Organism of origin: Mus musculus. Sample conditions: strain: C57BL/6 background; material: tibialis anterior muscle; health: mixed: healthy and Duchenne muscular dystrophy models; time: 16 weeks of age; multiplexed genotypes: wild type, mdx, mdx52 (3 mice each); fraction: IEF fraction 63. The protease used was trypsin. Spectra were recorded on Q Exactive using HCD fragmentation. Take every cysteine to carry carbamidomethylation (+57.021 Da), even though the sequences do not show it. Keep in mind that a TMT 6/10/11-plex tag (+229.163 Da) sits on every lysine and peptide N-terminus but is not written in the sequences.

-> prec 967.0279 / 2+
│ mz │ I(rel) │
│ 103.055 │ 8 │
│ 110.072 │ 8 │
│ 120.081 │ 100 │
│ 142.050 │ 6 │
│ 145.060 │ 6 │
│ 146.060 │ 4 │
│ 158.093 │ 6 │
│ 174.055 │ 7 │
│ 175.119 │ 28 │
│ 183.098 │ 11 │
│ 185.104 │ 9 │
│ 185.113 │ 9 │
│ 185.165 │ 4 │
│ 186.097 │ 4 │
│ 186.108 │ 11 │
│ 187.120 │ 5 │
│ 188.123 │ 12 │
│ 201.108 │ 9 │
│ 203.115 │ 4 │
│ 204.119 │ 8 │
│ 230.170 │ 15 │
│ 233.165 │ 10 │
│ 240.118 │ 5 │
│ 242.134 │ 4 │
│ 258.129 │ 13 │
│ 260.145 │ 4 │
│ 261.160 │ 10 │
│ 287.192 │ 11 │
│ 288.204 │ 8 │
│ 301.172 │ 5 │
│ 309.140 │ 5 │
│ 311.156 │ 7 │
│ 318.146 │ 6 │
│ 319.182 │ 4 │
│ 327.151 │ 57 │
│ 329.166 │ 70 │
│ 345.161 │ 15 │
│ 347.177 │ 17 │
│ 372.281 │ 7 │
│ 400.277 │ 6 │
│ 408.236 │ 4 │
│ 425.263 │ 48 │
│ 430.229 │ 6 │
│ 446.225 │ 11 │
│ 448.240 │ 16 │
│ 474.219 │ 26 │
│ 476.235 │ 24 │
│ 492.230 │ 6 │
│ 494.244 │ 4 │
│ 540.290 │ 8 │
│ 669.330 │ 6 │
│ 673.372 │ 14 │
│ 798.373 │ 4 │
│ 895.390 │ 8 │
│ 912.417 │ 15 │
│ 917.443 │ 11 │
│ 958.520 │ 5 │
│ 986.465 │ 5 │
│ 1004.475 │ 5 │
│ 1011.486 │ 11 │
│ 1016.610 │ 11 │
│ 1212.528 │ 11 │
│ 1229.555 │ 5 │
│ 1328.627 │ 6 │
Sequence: GLGTDEDSILNLLTSR
Est. probability: 0.90
Modified residues: only the fixed ones | Molecular formula: C79[13C]4H142N21[15N]O30 | Matched intensity: 15% | Backbone bonds with an ion: 6 of 15 | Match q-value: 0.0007 | Protein match: Annexin A5 (Anxa5, P48036) | Position in protein: 28-43 | Protein's organism: Mus musculus | Order taken from the database: G3-D5, E6-D7, I9-S15
Matched peaks: y1-17 (158.093), y1 (175.119), cleaved tag (230.170), b1 (287.192), a2 (372.281), b2 (400.277), b5 (673.372), b7 (917.443), prec-17^2 (958.520), b8-18 (986.465), b8 (1004.475), y9 (1016.610)